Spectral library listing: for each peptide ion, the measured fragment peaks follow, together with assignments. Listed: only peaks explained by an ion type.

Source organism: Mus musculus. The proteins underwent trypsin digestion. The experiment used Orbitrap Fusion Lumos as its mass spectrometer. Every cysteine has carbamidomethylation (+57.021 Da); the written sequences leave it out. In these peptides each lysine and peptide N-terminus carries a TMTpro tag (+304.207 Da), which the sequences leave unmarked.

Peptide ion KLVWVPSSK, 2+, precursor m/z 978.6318
305.2171 25 whole tag
451.3216 27 y1+
538.3548 9 y2+
709.5330 8 a1+
722.4407 100 y4+
737.5223 40 b1+
821.5181 13 y5+
822.6068 8 a2+
850.6126 30 b2+
921.6802 9 a3+
949.6740 51 b3+
1007.5806 6 y6+
1107.7603 12 a4+
1135.7542 42 b4+
1234.8302 36 b5+
Confidence: 0.99

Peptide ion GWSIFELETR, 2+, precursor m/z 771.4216
102.0555 32 immonium E
120.0816 59 immonium F
158.0926 16 y1-NH3+
159.0929 19 immonium W
175.1196 61 y1+
259.1392 19 y2-NH3+
276.1685 100 y2+
305.2159 34 whole tag
362.2361 23 b1+
518.2956 38 y4+
520.3265 29 a2+
635.3491 40 b3+
748.4314 60 b4+
794.4071 18 y6+
895.5048 28 b5+
994.5259 22 y8+
1024.5496 30 b6+
Confidence: 0.99

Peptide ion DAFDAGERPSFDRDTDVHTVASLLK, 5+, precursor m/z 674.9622
110.0718 73 immonium H
120.0810 12 immonium F
173.1304 8 int(TV-CO)
201.1255 4 int(TV)
305.2162 9 whole tag
420.2408 6 b1+
451.3228 58 y1+
491.2841 4 b2+
564.4069 38 y2+
623.3041 6 b9-H2O++
623.8106 10 b9-NH3++
638.3441 4 b3+
677.4935 6 y3+
700.6628 55 b16+++
700.9960 100 b16+++ 13C
733.6824 22 b17+++
734.0189 47 b17+++ 13C
753.3758 25 b4+
764.5286 9 y4+
779.3692 10 b18+++
779.7026 17 b18+++ 13C
798.3806 5 b12-NH3++
806.8958 4 b12++
835.5606 7 y5+
Confidence: 0.99

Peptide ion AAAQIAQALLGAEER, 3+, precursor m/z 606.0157
101.0717 20 immonium Q
175.1198 14 y1+
200.1049 7 int(AQ)
271.1435 8 int(AAQ)
376.2568 7 b1+
447.2918 24 b2+
518.3260 36 b3+
561.2625 32 y5+
646.3881 100 b4+
674.3497 14 y6+
759.4664 13 b5+
787.4306 17 y7+
830.5180 8 b6+
858.4772 20 y8+
986.5125 8 y9+
Confidence: 0.99

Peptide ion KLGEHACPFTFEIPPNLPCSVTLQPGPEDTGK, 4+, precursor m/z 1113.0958
155.0817 6 int(PG)
258.0929 16 int(CP)
284.1255 7 int(GPE)
305.2136 7 whole tag
309.1569 28 int(PPN)
327.1139 9 int(PCS-H2O)
345.1237 13 int(PCS)
422.2426 34 int(IPPN)
444.1951 9 int(PCSV)
451.3223 16 y1+
475.7647 12 y6++
496.2081 8 int(PGPED)
504.2666 6 y7++
508.3468 26 y2+
552.8007 37 y8++
587.3677 19 b5++
607.8229 7 y9-H2O++
609.3928 36 y3+
622.8880 17 b6++
702.9003 39 b7++
724.4186 20 y4+
824.9659 15 b9++
853.4735 11 y5+
866.4828 22 b10-H2O++
875.4847 10 b10++
940.0212 11 b11-H2O++
949.0285 16 b11++
950.5082 17 y6+
1007.5303 10 y7+
1013.5442 95 b12++
1036.6721 11 b4+
1061.5671 10 b13-NH3++
1070.0908 47 b13++
1086.5829 9 y8-H2O+
1104.5902 100 y8+
1215.6461 15 b16-NH3++
1244.7688 13 b6+
Confidence: 0.99